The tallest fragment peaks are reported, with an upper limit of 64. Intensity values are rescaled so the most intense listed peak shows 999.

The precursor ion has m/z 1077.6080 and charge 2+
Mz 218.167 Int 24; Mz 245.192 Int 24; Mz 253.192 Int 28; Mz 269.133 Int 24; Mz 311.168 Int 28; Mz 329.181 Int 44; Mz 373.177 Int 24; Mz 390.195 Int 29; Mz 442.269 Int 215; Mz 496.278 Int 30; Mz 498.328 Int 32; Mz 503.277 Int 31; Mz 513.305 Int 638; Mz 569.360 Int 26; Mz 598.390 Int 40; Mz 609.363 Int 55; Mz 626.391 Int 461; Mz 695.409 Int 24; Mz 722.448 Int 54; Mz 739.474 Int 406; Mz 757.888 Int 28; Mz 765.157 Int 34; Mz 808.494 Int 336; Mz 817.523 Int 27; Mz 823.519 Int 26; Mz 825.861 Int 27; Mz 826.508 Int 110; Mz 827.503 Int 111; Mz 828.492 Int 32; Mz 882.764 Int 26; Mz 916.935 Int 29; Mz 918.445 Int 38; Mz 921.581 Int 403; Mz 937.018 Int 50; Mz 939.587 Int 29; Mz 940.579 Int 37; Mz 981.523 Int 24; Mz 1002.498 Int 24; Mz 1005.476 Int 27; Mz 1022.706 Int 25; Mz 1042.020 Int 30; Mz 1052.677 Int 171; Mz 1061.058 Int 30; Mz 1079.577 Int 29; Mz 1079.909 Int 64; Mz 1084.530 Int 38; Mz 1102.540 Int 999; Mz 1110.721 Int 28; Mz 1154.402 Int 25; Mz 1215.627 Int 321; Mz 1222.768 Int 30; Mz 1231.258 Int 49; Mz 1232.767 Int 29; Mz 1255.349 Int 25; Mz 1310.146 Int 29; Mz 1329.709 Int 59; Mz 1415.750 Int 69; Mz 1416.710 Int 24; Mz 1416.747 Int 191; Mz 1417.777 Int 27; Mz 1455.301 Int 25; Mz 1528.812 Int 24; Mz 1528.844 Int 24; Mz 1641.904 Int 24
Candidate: (cam)-LSALALLSLLPSDNSVIQDK
Confidence: 0.75
Not ruled out: another sequence or form (0.25)
Labelled peaks:
Mz 218.167 Int 24 (unknown); Mz 245.192 Int 24 (unknown); Mz 253.192 Int 28 (unknown); Mz 269.133 Int 24 (unknown); Mz 311.168 Int 28 (b3-H2O); Mz 329.181 Int 44 (b3); Mz 373.177 Int 24 (y3-NH3); Mz 390.195 Int 29 (y3); Mz 442.269 Int 215 (b4); Mz 496.278 Int 30 (unknown); Mz 498.328 Int 32 (unknown); Mz 503.277 Int 31 (y4); Mz 513.305 Int 638 (b5); Mz 569.360 Int 26 (unknown); Mz 598.390 Int 40 (a6); Mz 609.363 Int 55 (unknown); Mz 626.391 Int 461 (b6); Mz 695.409 Int 24 (unknown); Mz 722.448 Int 54 (unknown); Mz 739.474 Int 406 (b7); Mz 757.888 Int 28 (unknown); Mz 765.157 Int 34 (unknown); Mz 808.494 Int 336 (b8-H2O); Mz 817.523 Int 27 (unknown); Mz 823.519 Int 26 (unknown); Mz 825.861 Int 27 (unknown); Mz 826.508 Int 110 (b8); Mz 827.503 Int 111 (unknown); Mz 828.492 Int 32 (unknown); Mz 882.764 Int 26 (unknown); Mz 916.935 Int 29 (unknown); Mz 918.445 Int 38 (y8); Mz 921.581 Int 403 (b9-H2O); Mz 937.018 Int 50 (unknown); Mz 939.587 Int 29 (b9); Mz 940.579 Int 37 (unknown); Mz 981.523 Int 24 (unknown); Mz 1002.498 Int 24 (unknown); Mz 1005.476 Int 27 (y9); Mz 1022.706 Int 25 (unknown); Mz 1042.020 Int 30 (unknown); Mz 1052.677 Int 171 (b10); Mz 1061.058 Int 30 (unknown); Mz 1079.577 Int 29 (unknown); Mz 1079.909 Int 64 (unknown); Mz 1084.530 Int 38 (y10-H2O); Mz 1102.540 Int 999 (y10); Mz 1110.721 Int 28 (unknown); Mz 1154.402 Int 25 (unknown); Mz 1215.627 Int 321 (y11); Mz 1222.768 Int 30 (unknown); Mz 1231.258 Int 49 (unknown); Mz 1232.767 Int 29 (unknown); Mz 1255.349 Int 25 (unknown); Mz 1310.146 Int 29 (unknown); Mz 1329.709 Int 59 (unknown); Mz 1415.750 Int 69 (y13); Mz 1416.710 Int 24 (unknown); Mz 1416.747 Int 191 (unknown); Mz 1417.777 Int 27 (unknown); Mz 1455.301 Int 25 (unknown); Mz 1528.812 Int 24 (y14); Mz 1528.844 Int 24 (unknown); Mz 1641.904 Int 24 (y15)

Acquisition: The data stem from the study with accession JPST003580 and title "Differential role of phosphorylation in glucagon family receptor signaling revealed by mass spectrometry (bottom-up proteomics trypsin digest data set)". The biological material was derived from Homo sapiens. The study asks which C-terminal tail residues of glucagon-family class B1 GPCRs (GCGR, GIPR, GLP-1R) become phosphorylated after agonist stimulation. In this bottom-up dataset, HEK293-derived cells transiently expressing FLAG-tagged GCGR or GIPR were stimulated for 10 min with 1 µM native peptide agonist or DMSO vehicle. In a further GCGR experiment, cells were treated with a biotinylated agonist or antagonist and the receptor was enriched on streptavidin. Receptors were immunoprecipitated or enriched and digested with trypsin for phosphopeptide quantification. Digestion: trypsin.